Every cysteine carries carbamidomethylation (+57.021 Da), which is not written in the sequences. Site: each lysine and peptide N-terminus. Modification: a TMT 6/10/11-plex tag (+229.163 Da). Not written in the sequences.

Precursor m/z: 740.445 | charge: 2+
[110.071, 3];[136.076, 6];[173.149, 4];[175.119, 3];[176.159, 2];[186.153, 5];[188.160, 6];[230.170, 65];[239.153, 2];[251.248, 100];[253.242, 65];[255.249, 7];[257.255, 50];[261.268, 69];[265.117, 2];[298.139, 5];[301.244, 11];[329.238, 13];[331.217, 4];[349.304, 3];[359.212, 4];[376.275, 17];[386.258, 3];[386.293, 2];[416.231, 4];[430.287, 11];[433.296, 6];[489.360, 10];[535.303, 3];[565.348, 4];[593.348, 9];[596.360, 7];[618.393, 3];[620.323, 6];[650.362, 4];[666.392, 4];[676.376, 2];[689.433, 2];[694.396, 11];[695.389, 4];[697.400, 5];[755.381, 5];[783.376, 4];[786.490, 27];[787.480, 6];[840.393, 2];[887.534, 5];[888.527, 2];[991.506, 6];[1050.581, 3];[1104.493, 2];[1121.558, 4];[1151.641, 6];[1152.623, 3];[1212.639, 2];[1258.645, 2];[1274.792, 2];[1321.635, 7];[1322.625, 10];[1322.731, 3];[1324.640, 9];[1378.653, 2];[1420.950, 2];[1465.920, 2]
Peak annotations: 376.275: y1, 489.360: y2, 618.393: y3, 689.433: y4, 786.490: y5, 887.534: y6, 1151.641: y8, 329.238: b1, 430.287: b2, 593.348: b3, 694.396: b4, 676.376: b4-H2O, 301.244: a1, 565.348: a3, 298.139: internal-PAE, 136.076: imm(Y), 230.170: cleaved tag
Sequence: VTYTPAEIK (near certain, 99%)
Calculated mass: 1478.8750 Da
Bonds covered: 8 of 8
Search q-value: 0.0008
Protein match: phenylalanine 4-monooxygenase (MGAL_10B064416, A0A8B6DP95)
Taxon: Mytilus galloprovincialis
Neutral mass: 1478.875 Da
Order not shown by the fragments: none

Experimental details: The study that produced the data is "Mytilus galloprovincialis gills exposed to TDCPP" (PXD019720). The sample was prepared from Mytilus galloprovincialis. Conditions of this sample: run type: fraction series; material: gills; mixed conditions: control, solvent control (acetone) and TDCPP 10 µg/L at 7 and 28 days; extract: high pH reversed-phase peptide fraction; fraction: fraction 5. Digestion of the proteins employed trypsin. The mass spectrometer was LTQ Orbitrap Elite.